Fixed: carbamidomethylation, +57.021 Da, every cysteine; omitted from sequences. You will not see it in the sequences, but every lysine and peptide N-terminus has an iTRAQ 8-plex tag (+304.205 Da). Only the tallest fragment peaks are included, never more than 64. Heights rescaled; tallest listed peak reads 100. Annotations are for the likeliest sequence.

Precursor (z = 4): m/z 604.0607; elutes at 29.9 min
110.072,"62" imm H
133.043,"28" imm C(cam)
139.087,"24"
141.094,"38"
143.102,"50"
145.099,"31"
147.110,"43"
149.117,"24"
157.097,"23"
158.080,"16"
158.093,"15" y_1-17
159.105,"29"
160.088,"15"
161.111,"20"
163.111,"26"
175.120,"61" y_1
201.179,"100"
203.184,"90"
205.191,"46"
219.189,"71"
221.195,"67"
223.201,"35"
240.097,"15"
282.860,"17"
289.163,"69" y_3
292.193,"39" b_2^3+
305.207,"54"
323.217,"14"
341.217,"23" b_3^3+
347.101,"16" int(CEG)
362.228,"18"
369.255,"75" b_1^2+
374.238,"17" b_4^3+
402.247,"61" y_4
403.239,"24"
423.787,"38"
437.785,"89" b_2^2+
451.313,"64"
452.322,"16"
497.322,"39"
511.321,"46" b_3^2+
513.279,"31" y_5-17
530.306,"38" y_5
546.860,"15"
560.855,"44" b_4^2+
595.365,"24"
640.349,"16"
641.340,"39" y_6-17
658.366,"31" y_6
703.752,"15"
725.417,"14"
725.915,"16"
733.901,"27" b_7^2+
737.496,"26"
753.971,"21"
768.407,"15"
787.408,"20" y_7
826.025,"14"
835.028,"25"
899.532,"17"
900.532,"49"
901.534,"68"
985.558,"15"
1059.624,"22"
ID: KHFVCEGCEQQLGGR [confident, 99%]
Mods: only the fixed ones | Elemental formula: C88[13C]14H165N31[15N]2O30S2 | Monoisotopic mass: 2412.2252 Da | Precursor error: -4.8 ppm | Explained intensity: 37% | Bond coverage: 11 of 14 | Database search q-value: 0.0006 | From protein: LIM and cysteine-rich domains protein 1 (LMCD1, Q5PXT2) | Residues: 329-343 | Residues whose order the peaks leave open: C5-G7

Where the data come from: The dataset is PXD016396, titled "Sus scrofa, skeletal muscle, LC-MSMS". Sample organism: Sus scrofa domesticus. Muscle lysed in SDS/urea buffer with PMSF, reduced with TCEP, alkylated with iodoacetamide, trypsin digested, iTRAQ 8-plex labelled, pooled and fractionated; nano-LC-MS/MS on an Orbitrap instrument. The sample: run type: fraction series; strain: Duroc x Landrace x Large White crossbred; material: longissimus dorsi skeletal muscle; multiplexed diets: control (1.31% lysine), lysine deficiency (0.83% lysine), lysine rescue, pooled reference; fraction: 14. Enzyme: trypsin. These are HCD spectra acquired on Orbitrap Fusion.